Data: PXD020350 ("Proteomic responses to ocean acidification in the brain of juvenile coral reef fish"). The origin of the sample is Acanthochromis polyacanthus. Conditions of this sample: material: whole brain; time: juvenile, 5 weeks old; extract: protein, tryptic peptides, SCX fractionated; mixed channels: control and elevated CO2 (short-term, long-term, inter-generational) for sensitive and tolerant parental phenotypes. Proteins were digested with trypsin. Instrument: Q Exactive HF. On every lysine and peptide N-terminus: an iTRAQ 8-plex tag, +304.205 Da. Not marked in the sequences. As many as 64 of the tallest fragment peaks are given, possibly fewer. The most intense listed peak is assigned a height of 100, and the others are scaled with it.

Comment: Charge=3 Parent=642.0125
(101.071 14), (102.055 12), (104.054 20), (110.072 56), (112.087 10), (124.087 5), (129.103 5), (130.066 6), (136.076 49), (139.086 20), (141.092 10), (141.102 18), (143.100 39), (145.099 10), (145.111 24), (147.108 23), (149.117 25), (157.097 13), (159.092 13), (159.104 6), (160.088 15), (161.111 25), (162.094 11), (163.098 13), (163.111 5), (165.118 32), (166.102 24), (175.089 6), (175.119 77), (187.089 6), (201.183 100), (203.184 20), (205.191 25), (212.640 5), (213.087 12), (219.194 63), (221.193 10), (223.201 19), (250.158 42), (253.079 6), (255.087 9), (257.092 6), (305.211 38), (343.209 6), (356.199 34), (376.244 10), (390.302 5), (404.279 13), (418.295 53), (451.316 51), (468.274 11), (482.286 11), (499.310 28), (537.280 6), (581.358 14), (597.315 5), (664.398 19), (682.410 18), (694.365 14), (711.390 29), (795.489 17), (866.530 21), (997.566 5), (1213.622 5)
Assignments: 175.119: y(1) +R, 499.310: y(4) +APR, 250.158: y(4) 2+, 711.390: y(6) +PD, 356.199: y(6) 2+, 418.295: b(1) +L, 581.358: b(2) +Y, 682.410: b(3) +T, 795.489: b(4) +L, 866.530: b(5) +A, 997.566: b(6) +M, 482.286: y(4)-NH3, 597.315: y(5)-NH3, 694.365: y(6)-NH3, 664.398: b(3)-H2O, 390.302: a(1), 537.280: PDAPR internal, 104.054: immonium M, 112.087: immonium R-NH3, 136.076: immonium Y, 305.211: tag ion
Leading candidate: LYTLAMTDPDAPRR (confident)
PTMs: only the fixed ones | Formula: C77[13C]7H138N23[15N]O25S | Mass error: -1.8 ppm | Share of listed intensity explained: 39% | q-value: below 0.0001 | Protein: Phosphatidylethanolamine binding protein 1 (A0A3Q1GL66) | Position in protein: 63-76 | Species: Acanthochromis polyacanthus | Neutral mass: 1923.016 Da